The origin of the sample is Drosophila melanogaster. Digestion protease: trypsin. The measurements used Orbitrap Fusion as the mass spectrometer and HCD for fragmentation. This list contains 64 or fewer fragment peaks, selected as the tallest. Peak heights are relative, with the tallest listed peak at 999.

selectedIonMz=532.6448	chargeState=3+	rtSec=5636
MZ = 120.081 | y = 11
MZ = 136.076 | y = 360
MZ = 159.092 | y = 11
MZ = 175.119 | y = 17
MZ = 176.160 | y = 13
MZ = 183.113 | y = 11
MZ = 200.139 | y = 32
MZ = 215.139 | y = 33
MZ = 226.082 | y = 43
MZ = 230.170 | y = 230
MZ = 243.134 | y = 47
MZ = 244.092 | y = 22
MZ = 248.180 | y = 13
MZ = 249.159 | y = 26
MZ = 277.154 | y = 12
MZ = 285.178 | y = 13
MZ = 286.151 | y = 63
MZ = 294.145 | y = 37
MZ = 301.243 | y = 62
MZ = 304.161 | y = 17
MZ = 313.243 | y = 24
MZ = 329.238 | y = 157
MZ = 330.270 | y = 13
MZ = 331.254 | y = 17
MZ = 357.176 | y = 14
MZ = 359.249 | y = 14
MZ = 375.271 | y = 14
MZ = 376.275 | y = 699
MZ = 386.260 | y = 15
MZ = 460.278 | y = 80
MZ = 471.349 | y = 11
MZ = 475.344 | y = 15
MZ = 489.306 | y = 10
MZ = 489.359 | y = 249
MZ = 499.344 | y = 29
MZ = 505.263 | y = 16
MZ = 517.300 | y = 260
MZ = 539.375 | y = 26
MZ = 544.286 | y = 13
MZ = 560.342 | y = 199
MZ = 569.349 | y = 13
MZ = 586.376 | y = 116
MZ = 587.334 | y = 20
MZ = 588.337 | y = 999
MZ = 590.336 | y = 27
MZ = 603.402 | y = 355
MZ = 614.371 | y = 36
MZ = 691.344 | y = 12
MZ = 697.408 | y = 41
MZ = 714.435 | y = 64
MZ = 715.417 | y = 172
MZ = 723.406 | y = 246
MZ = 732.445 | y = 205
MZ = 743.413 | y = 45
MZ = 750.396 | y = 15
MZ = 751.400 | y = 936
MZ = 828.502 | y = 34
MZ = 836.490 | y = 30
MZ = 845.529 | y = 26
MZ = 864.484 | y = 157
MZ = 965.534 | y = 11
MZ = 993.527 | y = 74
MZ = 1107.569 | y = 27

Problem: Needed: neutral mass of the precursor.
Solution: The value is 1594.913 Da, the product of (m/z − 1.00728) and 3.

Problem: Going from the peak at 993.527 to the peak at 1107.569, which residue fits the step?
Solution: The two peaks differ by 114.042; this matches asparagine (N), residue mass 114.043.

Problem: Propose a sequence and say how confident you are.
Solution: [TMT6plex]-VMGAYLENLK[TMT6plex] (very high, 99%)

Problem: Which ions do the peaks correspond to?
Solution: [(376.275, "y1"), (489.359, "y2"), (603.402, "y3"), (732.445, "y4"), (845.529, "y5"), (329.238, "b1"), (460.278, "b2"), (517.300, "b3"), (588.337, "b4"), (751.400, "b5"), (864.484, "b6"), (993.527, "b7"), (1107.569, "b8"), (359.249, "y1-NH3"), (471.349, "y2-H2O"), (586.376, "y3-NH3"), (714.435, "y4-H2O"), (715.417, "y4-NH3"), (828.502, "y5-NH3"), (301.243, "a1"), (489.306, "a3"), (560.342, "a4"), (723.406, "a5"), (836.490, "a6"), (965.534, "a7"), (215.139, "int. LE-CO"), (226.082, "int. EN-H2O"), (243.134, "int. LE"), (244.092, "int. EN"), (249.159, "int. YL-CO"), (277.154, "int. YL"), (357.176, "int. LEN"), (136.076, "immonium Y"), (230.170, "intact tag")]

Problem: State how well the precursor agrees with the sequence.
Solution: -2.0 ppm, based on a calculated m/z of 532.6459.

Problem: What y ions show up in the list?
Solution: y1, y2, y3, y4 and y5.

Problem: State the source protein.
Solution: Enoyl-CoA delta isomerase 1, mitochondrial (Dmel\CG4594, Q9VL67), residues 266 to 275.